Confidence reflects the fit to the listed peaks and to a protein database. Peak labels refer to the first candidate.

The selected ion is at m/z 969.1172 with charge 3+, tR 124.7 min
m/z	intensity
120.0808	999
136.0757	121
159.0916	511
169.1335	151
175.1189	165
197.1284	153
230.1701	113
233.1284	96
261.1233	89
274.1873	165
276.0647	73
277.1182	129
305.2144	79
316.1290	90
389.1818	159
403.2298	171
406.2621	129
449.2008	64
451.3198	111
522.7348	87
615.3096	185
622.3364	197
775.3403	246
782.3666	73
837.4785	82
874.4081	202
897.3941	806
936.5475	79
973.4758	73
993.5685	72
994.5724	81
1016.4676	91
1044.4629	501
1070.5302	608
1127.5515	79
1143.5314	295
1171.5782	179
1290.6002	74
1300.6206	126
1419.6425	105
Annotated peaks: y1 175.1189 | y2 274.1873 | y3 403.2298 | y5 615.3096 | y6 775.3403 | y7 874.4081 | y8 973.4758 | y9 1070.5302 | y10 1171.5782 | y11 1300.6206 | b1 406.2621 | b3 622.3364 | b4 782.3666 | b5 897.3941 | b6 1044.4629 | b7 1143.5314 | b8 1290.6002 | b9 1419.6425 | a6 1016.4676 | internal-PV-28 169.1335 | internal-PV 197.1284 | internal-C[Carbamidomethyl]D 276.0647 | internal-FE 277.1182 | internal-EW 316.1290 | imm(F) 120.0808 | imm(W) 159.0916 | intact tag 305.2144
Putative peptide: [TMTpro]-TSEC[Carbamidomethyl]DFVFEWETPVVC[Carbamidomethyl]PDEVR (0.99)
Chemical formula: C122[13C]7H190N28[15N]2O42S2
Precursor mass error: +0.9 ppm
Intensity explained: 84%
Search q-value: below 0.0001
Protein match: Cation-independent mannose-6-phosphate receptor (IGF2R, P11717)
Protein positions: 1780-1800
Organism: Homo sapiens
Measured neutral mass: 2904.330 Da
Order not fixed by the main ion series: S2-E3, P17-D18

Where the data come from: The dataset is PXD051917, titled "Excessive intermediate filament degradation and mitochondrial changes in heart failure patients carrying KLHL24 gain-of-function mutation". The sample derives from Homo sapiens. The study asks how a gain-of-function mutation in the ubiquitin ligase adaptor KLHL24 causes heart failure. It compares patient-derived induced pluripotent stem cell cardiomyocytes carrying the mutation with gene-repaired isogenic controls by TMT proteomics, and patient left ventricle tissue with control tissue by label-free proteomics. enzyme=trypsin. The mass spectrometer used was Orbitrap Exploris 480, with HCD as the fragmentation method.